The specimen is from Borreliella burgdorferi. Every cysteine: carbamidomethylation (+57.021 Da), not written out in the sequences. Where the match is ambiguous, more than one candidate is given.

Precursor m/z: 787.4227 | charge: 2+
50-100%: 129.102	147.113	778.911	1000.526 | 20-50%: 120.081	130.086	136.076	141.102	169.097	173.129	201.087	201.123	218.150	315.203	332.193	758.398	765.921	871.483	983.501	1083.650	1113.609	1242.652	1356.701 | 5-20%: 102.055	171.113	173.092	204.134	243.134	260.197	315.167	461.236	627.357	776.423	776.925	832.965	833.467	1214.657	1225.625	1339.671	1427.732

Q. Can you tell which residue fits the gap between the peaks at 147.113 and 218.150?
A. With a residue mass of 71.037, alanine (A) matches the gap of 71.037.

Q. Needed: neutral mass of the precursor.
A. Using (m/z − 1.00728) × 2, the mass is 1572.831 Da.

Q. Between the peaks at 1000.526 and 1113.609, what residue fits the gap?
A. Here the gap is 113.083, a match for leucine or isoleucine (L/I) with its residue mass of 113.084.

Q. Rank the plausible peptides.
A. (ac)-RLN(deam)SLMLEIENAK (prob. 90%)

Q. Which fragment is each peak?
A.
102.055 imm E
129.102 y1-H2O
130.086 y1-NH3
147.113 y1
201.123 y2-NH3
218.150 y2
243.134 internal-LE
315.167 y3-NH3
332.193 y3
461.236 y4
627.357 b5
758.398 b6
778.911 precursor-NH3++
871.483 b7
983.501 b8-NH3
1000.526 b8
1113.609 b9
1214.657 a10
1225.625 b10-NH3
1242.652 b10
1339.671 b11-NH3
1356.701 b11
1427.732 b12

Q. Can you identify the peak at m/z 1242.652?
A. m/z 1242.652 represents b10, namely the first 10 residues (RLNSLMLEIE), charge 1+.

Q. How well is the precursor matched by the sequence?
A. The deviation from the calculated m/z of 787.4163 is +8.1 ppm.

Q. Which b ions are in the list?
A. b5, b6, b7, b8, b9, b10, b11 and b12.